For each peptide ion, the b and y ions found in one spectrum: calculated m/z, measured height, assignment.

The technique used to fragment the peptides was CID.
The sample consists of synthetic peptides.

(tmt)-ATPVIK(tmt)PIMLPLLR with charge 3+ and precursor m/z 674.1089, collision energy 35
288.203/2.0 y2
301.207/12.0 b1
401.287/2.0 y3
402.255/16.0 b2
428.278/1.0 y7 2+
498.340/10.0 y4
499.308/4.0 b3
534.863/100.0 b6 2+
583.389/5.0 b7 2+
598.376/14.0 b4
611.424/12.0 y5
639.931/25.0 b8 2+
655.433/30.0 y9 2+
705.451/27.0 b9 2+
711.460/19.0 b5
742.464/12.0 y6
761.509/5.0 y11 2+
761.993/50.0 b10 2+
810.520/63.0 b11 2+
855.548/5.0 y7
860.560/25.0 y13 2+
867.062/38.0 b12 2+
923.604/24.0 b13 2+
952.601/60.0 y8
1068.718/2.0 b6
1309.859/2.0 y9

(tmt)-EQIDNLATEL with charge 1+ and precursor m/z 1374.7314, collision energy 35
487.271/12.0 b2
600.355/13.0 b3
715.382/82.0 b4
829.425/51.0 b5
942.509/79.0 b6
1013.547/85.0 b7
1016.526/3.0 y9
1114.594/38.0 b8
1243.637/100.0 b9

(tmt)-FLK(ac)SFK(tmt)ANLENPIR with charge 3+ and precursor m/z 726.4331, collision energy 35
377.239/13.0 b1
385.256/8.0 y3
490.323/10.0 b2
499.299/40.0 y4
626.397/33.0 b6 2+
628.341/7.0 y5
642.385/5.0 y9 2+
660.428/15.0 b3
661.915/19.0 b7 2+
718.937/1.0 b8 2+
741.425/7.0 y6
747.460/7.0 b4
759.435/24.0 y11 2+
775.479/27.0 b9 2+
840.000/97.0 b10 2+
844.488/28.0 y12 2+
855.468/10.0 y7
894.529/4.0 b5
897.022/100.0 b11 2+
901.030/43.0 y13 2+
926.505/14.0 y8
945.548/19.0 b12 2+
1002.090/37.0 b13 2+
1283.763/2.0 y9
1517.864/2.0 y11

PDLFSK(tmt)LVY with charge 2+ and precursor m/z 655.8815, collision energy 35
213.087/5.0 b2
281.150/2.0 y2
326.171/8.0 b3
394.234/1.0 y3
419.765/1.0 y5 2+
459.268/23.0 b6 2+
473.239/7.0 b4
493.300/4.0 y6 2+
515.810/81.0 b7 2+
549.842/2.0 y7 2+
560.271/2.0 b5
565.345/100.0 b8 2+
751.492/3.0 y4
838.524/11.0 y5
917.529/10.0 b6
985.592/5.0 y6
1030.613/5.0 b7
1098.676/2.0 y7

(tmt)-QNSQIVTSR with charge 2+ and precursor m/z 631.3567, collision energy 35
231.637/5.6 y4 2+
262.151/7.4 y2
288.179/7.4 y5 2+
352.208/1.9 y6 2+
358.229/38.9 b1
363.199/14.8 y3
395.725/5.6 y7 2+
452.746/9.3 y8 2+
462.267/25.9 y4
472.272/29.6 b2
559.304/35.2 b3
575.351/37.0 y5
687.362/96.3 b4
703.410/16.7 y6
790.442/33.3 y7
800.446/100.0 b5
899.515/94.4 b6
904.485/85.2 y8
1000.562/38.9 b7
1087.594/50.0 b8

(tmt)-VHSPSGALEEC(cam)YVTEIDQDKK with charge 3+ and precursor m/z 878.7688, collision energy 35
329.239/5.7 b1
433.240/11.3 b7 2+
466.298/9.4 b2
489.782/9.4 b8 2+
538.285/3.8 y9 2+
553.330/11.3 b3
554.303/30.2 b9 2+
618.825/71.7 b10 2+
619.817/26.4 y10 2+
633.320/5.7 y5
698.840/39.6 b11 2+
699.832/51.0 y11 2+
737.414/3.8 b5
746.404/7.6 y6
764.353/3.8 y12 2+
780.372/100.0 b12 2+
794.436/13.2 b6
828.875/11.3 y13 2+
829.906/88.7 b13 2+
865.473/11.3 b7
885.417/5.7 y14 2+
944.951/3.8 b15 2+
976.495/83.0 y8
978.557/28.3 b8
1001.493/1.9 b16 2+
1041.488/5.7 y18 2+
1059.007/5.7 b17 2+
1075.563/35.9 y9
1107.600/11.3 b9
1153.534/1.9 y20 2+
1180.549/3.8 b19 2+
1236.642/9.4 b10
1238.626/17.0 y10
1396.673/3.8 b11
1398.657/7.6 y11
1527.700/5.7 y12